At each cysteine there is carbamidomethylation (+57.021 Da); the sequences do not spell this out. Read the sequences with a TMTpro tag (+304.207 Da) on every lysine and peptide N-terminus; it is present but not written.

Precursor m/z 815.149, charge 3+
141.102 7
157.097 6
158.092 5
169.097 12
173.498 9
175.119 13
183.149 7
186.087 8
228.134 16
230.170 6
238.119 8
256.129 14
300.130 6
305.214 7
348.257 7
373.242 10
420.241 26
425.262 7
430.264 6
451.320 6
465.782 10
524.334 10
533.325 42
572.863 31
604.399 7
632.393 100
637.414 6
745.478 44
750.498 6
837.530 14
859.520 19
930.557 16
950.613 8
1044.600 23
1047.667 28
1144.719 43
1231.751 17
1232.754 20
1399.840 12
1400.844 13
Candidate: DIVINANPASPPLSLLVLHR
Match probability: 99%
PTMs: only the fixed ones | Formula: C105[13C]7H188N28[15N]2O30 | Explained intensity: 90% | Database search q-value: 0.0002 | Observed mass: 2442.425 Da | Residues the ladder does not order: P8-A9, L18-H19
Peaks accounted for: 141.102 (int. PA-CO) | 158.092 (y1-NH3) | 169.097 (int. PA) | 175.119 (y1) | 186.087 (int. NA) | 228.134 (int. IN) | 238.119 (int. PAS-H2O) | 256.129 (int. PAS) | 300.130 (int. NAN) | 305.214 (tag ion) | 420.241 (b1) | 425.262 (y3) | 524.334 (y4) | 533.325 (b2) | 572.863 (y10 2+) | 604.399 (a3) | 632.393 (b3) | 637.414 (y5) | 745.478 (b4) | 750.498 (y6) | 837.530 (y7) | 859.520 (b5) | 930.557 (b6) | 950.613 (y8) | 1044.600 (b7) | 1047.667 (y9) | 1144.719 (y10) | 1231.751 (y11) | 1232.754 (y11 isotope) | 1399.840 (y13) | 1400.844 (y13 isotope)

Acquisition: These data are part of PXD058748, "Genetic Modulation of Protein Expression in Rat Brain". Sample: Rattus norvegicus. Experimental condition: material: whole brain. Enzymatic digestion was performed using trypsin. MS instrument: Orbitrap Fusion | fragmentation: HCD.